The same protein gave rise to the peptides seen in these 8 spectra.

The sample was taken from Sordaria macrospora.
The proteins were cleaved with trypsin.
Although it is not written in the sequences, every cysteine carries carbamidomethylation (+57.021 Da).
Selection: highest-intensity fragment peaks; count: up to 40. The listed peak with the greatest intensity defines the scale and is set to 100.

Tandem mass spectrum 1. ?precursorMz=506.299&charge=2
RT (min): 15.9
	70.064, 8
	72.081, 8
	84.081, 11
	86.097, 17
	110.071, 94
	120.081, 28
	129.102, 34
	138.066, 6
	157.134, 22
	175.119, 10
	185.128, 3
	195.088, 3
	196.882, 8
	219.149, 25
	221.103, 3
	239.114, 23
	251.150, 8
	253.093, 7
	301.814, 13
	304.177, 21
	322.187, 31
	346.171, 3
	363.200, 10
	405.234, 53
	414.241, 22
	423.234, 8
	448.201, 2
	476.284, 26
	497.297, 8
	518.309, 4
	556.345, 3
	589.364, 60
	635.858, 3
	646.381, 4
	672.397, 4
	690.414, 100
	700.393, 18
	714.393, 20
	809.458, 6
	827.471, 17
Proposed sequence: ALHTIISTR
Confidence in the match: firm
Fragment annotation: 690.414 -> y6 | 110.071 -> immonium H | 589.364 -> y5 | 405.234 -> y7-H2O 2+ | 322.187 -> b3 | 476.284 -> y4 | 239.114 -> internal-HT | 414.241 -> y7 2+ | 157.134 -> a2 | 304.177 -> b3-H2O | 86.097 -> immonium L/I | 827.471 -> y7 | 175.119 -> y1 | 363.200 -> y3 | 423.234 -> b4 | 497.297 -> prec-H2O 2+ | 251.150 -> internal-LH | 809.458 -> y7-H2O | 518.309 -> b5-H2O | 672.397 -> y6-H2O | 346.171 -> y3-NH3 | 221.103 -> internal-HT-H2O | 185.128 -> b2

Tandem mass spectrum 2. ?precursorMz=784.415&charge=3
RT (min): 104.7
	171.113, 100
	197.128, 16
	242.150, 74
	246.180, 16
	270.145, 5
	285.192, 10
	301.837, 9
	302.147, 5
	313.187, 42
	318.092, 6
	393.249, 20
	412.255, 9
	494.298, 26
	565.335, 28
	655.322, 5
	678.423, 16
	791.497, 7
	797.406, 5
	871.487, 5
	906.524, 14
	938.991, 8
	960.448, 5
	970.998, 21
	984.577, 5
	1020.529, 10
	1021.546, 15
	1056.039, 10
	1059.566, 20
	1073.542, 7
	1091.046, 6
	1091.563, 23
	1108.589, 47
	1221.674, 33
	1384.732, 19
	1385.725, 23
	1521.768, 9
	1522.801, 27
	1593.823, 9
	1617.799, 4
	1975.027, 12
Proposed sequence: AVAAVSM[Oxidation]LAHYLSDDLLATFVK
Confidence in the match: firm
Fragment annotation: 171.113 -> b2 | 242.150 -> b3 | 1108.589 -> y10 | 313.187 -> b4 | 1221.674 -> y11 | 565.335 -> y5 | 494.298 -> y4 | 1385.725 -> y12 isotope | 1091.563 -> y10-NH3 | 970.998 -> b19-H2O 2+ | 393.249 -> y3 | 1384.732 -> y12 | 197.128 -> y3 2+ | 678.423 -> y6 | 246.180 -> y2 | 1021.546 -> y9 | 906.524 -> y8 | 285.192 -> a4 | 412.255 -> b5 | 791.497 -> y7 | 318.092 -> internal-SDD

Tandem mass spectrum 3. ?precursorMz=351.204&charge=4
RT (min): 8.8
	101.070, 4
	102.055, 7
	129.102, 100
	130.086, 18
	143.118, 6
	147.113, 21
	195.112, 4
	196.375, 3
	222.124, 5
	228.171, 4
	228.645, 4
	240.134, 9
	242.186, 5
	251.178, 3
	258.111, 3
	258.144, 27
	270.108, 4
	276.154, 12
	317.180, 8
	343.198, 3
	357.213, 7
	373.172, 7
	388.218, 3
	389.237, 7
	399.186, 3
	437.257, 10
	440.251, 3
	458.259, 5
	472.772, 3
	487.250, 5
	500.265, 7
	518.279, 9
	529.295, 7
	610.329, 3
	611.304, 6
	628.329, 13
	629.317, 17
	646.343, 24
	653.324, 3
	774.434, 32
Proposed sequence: LKDTAVKQELEK
Confidence in the match: firm
Fragment annotation: 129.102 -> y1-H2O | 774.434 -> y6 | 258.144 -> y2-H2O | 646.343 -> y5 | 147.113 -> y1 | 130.086 -> y1-NH3 | 629.317 -> y5-NH3 | 628.329 -> y5-H2O | 276.154 -> y2 | 437.257 -> y7 2+ | 518.279 -> y4 | 389.237 -> y3 | 500.265 -> y4-H2O | 357.213 -> b3 | 529.295 -> b5 | 102.055 -> immonium E | 458.259 -> b4 | 242.186 -> b2 | 228.171 -> internal-VK | 101.070 -> immonium Q | 440.251 -> b4-H2O | 472.772 -> y8 2+

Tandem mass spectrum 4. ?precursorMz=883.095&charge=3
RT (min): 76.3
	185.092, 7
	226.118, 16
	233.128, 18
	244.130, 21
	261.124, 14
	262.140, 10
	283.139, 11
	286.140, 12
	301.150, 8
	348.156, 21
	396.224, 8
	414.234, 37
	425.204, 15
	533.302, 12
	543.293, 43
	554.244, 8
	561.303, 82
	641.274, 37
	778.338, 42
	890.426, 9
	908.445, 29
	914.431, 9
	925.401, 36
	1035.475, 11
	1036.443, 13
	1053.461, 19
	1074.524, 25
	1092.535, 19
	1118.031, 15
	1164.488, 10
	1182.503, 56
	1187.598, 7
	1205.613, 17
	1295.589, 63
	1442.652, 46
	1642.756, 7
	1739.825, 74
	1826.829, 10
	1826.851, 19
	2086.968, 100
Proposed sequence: LGDKFPYSPSLFLEQFHSEYDK
Confidence in the match: firm
Fragment annotation: 2086.968 -> y17 | 561.303 -> b5 | 1739.825 -> y14 | 1295.589 -> y10 | 1182.503 -> y9 | 1442.652 -> y11 | 543.293 -> b5-H2O | 778.338 -> y6 | 641.274 -> y5 | 414.234 -> b4 | 925.401 -> y7 | 908.445 -> b8 | 1074.524 -> b10-H2O | 348.156 -> internal-PYS | 244.130 -> y2-H2O | 1053.461 -> y8 | 1092.535 -> b10 | 1826.851 -> y15 | 233.128 -> internal-PY-CO | 1205.613 -> b11 | 425.204 -> y3 | 261.124 -> internal-PY | 1036.443 -> y8-NH3 | 286.140 -> b3 | 1035.475 -> y17-NH3 2+ | 1164.488 -> y9-H2O | 262.140 -> y2 | 554.244 -> y4 | 396.224 -> b4-H2O | 301.150 -> internal-GDK | 1187.598 -> b11-H2O | 1642.756 -> y13 | 185.092 -> internal-SP

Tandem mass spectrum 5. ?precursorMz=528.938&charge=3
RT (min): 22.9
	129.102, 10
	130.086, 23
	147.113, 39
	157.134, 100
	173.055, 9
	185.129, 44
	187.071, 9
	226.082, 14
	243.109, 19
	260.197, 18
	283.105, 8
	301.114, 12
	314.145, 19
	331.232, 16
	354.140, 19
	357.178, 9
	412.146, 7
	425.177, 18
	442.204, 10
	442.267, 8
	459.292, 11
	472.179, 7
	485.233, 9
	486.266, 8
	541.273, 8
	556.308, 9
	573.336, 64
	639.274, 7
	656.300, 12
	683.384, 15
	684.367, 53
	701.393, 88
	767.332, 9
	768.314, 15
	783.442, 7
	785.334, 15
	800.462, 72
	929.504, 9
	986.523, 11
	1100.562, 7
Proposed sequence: ALGDQNGEVQNQAIK
Confidence in the match: firm
Fragment annotation: 157.134 -> a2 | 701.393 -> y6 | 800.462 -> y7 | 573.336 -> y5 | 684.367 -> y6-NH3 | 185.129 -> b2 | 147.113 -> y1 | 130.086 -> y1-NH3 | 243.109 -> internal-QN | 314.145 -> internal-NQA | 260.197 -> y2 | 331.232 -> y3 | 785.334 -> b8 | 768.314 -> b8-NH3 | 301.114 -> internal-GDQ | 656.300 -> b7 | 459.292 -> y4 | 986.523 -> y9 | 129.102 -> y1-H2O | 442.204 -> internal-QNQA | 173.055 -> internal-GD | 556.308 -> y5-NH3 | 357.178 -> b4 | 767.332 -> b8-H2O | 485.233 -> b5 | 929.504 -> y8 | 187.071 -> internal-GE | 442.267 -> y4-NH3 | 783.442 -> y7-NH3 | 639.274 -> b7-NH3 | 1100.562 -> y10

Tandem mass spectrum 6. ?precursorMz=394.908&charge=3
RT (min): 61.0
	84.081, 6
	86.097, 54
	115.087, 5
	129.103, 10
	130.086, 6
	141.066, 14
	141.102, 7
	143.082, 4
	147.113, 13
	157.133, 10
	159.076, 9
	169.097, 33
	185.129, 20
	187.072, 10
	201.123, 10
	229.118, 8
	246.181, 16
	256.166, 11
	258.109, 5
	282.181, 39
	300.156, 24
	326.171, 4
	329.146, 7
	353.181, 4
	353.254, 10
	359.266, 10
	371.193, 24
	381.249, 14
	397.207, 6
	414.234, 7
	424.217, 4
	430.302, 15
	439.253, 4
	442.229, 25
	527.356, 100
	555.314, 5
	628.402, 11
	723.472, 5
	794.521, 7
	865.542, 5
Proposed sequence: ADLAALTPAIVK
Confidence in the match: firm
Fragment annotation: 527.356 -> y5 | 86.097 -> immonium L/I | 282.181 -> internal-PAI | 169.097 -> internal-PA | 442.229 -> b5 | 371.193 -> b4 | 300.156 -> b3 | 185.129 -> internal-LA | 246.181 -> y2 | 430.302 -> y4 | 381.249 -> internal-PAIV | 147.113 -> y1 | 256.166 -> internal-LAA | 628.402 -> y6 | 201.123 -> internal-DL-CO | 359.266 -> y3 | 187.072 -> b2 | 129.103 -> y1-H2O | 157.133 -> internal-LA-CO | 159.076 -> a2 | 229.118 -> internal-DL | 141.102 -> internal-PA-CO | 414.234 -> a5 | 794.521 -> y8-H2O | 130.086 -> y1-NH3 | 84.081 -> immonium K-NH3 | 115.087 -> internal-AA-CO | 865.542 -> y9-H2O | 555.314 -> b6 | 723.472 -> y7-H2O | 143.082 -> internal-AA | 353.181 -> b4-H2O | 424.217 -> b5-H2O

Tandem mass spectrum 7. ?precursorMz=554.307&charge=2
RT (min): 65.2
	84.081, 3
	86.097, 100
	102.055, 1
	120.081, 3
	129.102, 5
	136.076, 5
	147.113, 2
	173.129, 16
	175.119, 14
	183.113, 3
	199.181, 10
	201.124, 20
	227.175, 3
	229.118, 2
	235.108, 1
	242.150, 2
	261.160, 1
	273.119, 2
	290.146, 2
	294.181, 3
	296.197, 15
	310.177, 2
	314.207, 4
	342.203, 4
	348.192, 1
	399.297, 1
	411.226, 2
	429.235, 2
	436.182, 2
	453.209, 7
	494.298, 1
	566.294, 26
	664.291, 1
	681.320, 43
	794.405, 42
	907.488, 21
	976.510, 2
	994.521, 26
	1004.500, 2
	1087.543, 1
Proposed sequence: ISIIDLYDR
Confidence in the match: firm
Fragment annotation: 86.097 -> immonium L/I | 681.320 -> y5 | 794.405 -> y6 | 994.521 -> y8 | 566.294 -> y4 | 907.488 -> y7 | 201.124 -> b2 | 173.129 -> a2 | 296.197 -> b3-H2O | 175.119 -> y1 | 199.181 -> internal-II-CO | 453.209 -> y3 | 136.076 -> immonium Y | 314.207 -> b3 | 342.203 -> internal-IID | 183.113 -> b2-H2O | 227.175 -> internal-II | 436.182 -> y3-NH3 | 229.118 -> internal-ID | 290.146 -> y2 | 273.119 -> y2-NH3 | 976.510 -> y8-H2O | 429.235 -> internal-SIID | 664.291 -> y5-NH3

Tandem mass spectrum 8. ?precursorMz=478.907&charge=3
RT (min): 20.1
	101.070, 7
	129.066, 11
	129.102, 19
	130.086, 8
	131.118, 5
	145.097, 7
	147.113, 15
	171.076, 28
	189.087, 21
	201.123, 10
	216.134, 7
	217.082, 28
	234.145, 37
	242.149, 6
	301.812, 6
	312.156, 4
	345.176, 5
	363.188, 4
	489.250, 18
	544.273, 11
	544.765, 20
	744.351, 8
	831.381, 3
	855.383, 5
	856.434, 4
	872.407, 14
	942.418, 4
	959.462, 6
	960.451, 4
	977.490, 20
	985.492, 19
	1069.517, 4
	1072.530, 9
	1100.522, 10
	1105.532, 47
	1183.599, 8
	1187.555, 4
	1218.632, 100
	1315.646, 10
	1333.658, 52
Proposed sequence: TDLQSLREEESK
Confidence in the match: firm
Fragment annotation: 1218.632 -> y10 | 1333.658 -> y11 | 234.145 -> y2 | 217.082 -> b2 | 189.087 -> a2 | 977.490 -> y8 | 544.765 -> y9-NH3 2+ | 129.102 -> y1-H2O | 489.250 -> y8 2+ | 147.113 -> y1 | 544.273 -> y9-H2O 2+ | 201.123 -> internal-SL | 1315.646 -> y11-H2O | 1072.530 -> b9 | 130.086 -> y1-NH3 | 216.134 -> y2-H2O | 101.070 -> immonium Q | 242.149 -> internal-LQ | 345.176 -> y3-H2O | 312.156 -> b3-H2O | 363.188 -> y3

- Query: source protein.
  TATA-binding protein interacting (TIP20) domain-containing protein (SMACR_07972, A0A8S8ZMD9).

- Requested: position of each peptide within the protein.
  ALGDQNGEVQNQAIK (65-79), AVAAVSMLAHYLSDDLLATFVK (219-240), ALHTIISTR (401-409), ADLAALTPAIVK (517-528), LGDKFPYSPSLFLEQFHSEYDK (953-974), ISIIDLYDR (1204-1212), LKDTAVKQELEK (1261-1272), TDLQSLREEESK (1332-1343).

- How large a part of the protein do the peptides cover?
  8% of the protein: 113 of 1348 residues.